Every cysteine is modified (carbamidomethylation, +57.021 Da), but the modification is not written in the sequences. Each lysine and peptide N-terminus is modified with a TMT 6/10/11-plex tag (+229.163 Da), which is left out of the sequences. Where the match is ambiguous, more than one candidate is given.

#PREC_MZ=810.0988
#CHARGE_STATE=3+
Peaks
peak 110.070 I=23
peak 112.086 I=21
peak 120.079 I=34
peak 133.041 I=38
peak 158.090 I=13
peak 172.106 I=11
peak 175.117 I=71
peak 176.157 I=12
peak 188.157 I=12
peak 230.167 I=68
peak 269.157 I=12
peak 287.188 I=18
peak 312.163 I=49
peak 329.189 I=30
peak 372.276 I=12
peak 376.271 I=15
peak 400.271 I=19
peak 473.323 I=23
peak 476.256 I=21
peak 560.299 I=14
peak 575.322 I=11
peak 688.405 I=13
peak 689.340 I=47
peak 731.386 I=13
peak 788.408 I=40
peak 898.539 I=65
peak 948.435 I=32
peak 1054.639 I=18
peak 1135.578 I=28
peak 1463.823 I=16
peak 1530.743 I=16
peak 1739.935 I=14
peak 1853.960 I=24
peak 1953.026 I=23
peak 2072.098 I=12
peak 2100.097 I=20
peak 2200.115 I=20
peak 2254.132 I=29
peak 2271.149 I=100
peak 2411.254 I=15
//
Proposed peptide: GLCEVCPSLERPILVFPGR (99%)
Modifications: only the fixed ones; Chemical formula: C105[13C]4H179N28[15N]O29S2; Calculated mass: 2427.2969 Da; Intensity explained: 71%; Bond coverage: 13 of 18; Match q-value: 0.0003; Observed mass: 2427.275 Da; Order not shown by the fragments: P7-E10, P12-I13, P17-G18
Marked peaks:
* 112.086 = imm(R-17)
* 120.079 = imm(F)
* 133.041 = imm(C(cam))
* 158.090 = y1-17
* 175.117 = y1
* 230.167 = tag ion
* 287.188 = b1
* 312.163 = y3-17
* 329.189 = y3
* 372.276 = a2
* 400.271 = b2
* 476.256 = y4
* 560.299 = b3
* 575.322 = y5
* 688.405 = y6
* 689.340 = b4
* 788.408 = b5
* 898.539 = y8
* 948.435 = b6
* 1054.639 = y9
* 1463.823 = y13-17
* 1530.743 = b11
* 1739.935 = y15
* 1853.960 = b14
* 1953.026 = b15
* 2072.098 = a16
* 2100.097 = b16

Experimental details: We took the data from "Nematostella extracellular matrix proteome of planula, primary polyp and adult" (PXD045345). Sample origin: Nematostella vectensis. Experimental condition: material: decellularized mesoglea (extracellular matrix). Proteolytic enzyme: trypsin. Run on Q Exactive.